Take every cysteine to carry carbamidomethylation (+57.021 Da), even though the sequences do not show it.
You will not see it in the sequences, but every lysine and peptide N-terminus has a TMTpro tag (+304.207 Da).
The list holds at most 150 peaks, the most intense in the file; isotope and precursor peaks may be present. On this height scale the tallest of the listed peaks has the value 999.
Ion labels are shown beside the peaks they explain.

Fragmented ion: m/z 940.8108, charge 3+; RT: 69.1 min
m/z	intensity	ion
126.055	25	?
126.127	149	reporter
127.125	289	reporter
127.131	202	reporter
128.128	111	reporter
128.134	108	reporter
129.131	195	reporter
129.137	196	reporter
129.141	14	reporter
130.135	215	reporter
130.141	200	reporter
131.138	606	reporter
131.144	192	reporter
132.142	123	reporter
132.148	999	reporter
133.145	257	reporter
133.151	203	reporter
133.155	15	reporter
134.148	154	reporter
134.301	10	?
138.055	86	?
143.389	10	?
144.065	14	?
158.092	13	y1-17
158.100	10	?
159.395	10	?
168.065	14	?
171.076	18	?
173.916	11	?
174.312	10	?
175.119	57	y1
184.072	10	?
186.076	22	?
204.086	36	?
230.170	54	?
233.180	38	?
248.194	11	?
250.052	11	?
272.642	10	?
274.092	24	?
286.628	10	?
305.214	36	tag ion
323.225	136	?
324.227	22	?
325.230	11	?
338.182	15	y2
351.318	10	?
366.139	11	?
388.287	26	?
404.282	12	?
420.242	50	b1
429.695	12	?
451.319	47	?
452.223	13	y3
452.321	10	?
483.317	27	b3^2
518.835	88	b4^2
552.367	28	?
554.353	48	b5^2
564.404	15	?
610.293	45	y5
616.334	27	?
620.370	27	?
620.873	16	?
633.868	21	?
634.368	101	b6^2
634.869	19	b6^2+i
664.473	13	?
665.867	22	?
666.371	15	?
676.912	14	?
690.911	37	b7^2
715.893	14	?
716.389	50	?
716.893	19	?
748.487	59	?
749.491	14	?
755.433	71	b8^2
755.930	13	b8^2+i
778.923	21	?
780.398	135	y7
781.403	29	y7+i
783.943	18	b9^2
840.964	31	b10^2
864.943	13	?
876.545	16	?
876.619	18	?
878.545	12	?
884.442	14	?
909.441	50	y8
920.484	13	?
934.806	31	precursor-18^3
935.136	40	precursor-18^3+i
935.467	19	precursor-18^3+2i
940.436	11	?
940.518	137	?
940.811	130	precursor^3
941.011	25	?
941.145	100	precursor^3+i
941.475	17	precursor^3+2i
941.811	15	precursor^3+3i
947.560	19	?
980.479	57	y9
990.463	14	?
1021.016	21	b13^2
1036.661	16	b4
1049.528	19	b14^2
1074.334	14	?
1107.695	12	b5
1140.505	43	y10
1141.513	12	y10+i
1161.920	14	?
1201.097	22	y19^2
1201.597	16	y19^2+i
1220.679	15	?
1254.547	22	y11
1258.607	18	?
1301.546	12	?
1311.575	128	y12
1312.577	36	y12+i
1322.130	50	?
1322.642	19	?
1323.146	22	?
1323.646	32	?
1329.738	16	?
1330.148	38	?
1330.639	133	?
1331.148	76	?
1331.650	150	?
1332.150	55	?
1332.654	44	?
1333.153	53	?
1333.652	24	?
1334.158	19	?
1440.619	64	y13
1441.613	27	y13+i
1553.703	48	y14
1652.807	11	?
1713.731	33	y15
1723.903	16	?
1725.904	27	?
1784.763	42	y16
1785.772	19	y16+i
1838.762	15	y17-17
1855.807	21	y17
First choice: DKLAACLEGNCAEGLGTNYR (99%)
Calculated mass: 2819.4191 Da
Backbone bonds with an ion: 17 of 19
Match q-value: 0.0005
Source protein: Prothrombin (F2, P00734)
Species: Homo sapiens

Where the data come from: The material is from Homo sapiens. Enzymatic digestion was performed using trypsin. Setup: Orbitrap Exploris 480, HCD.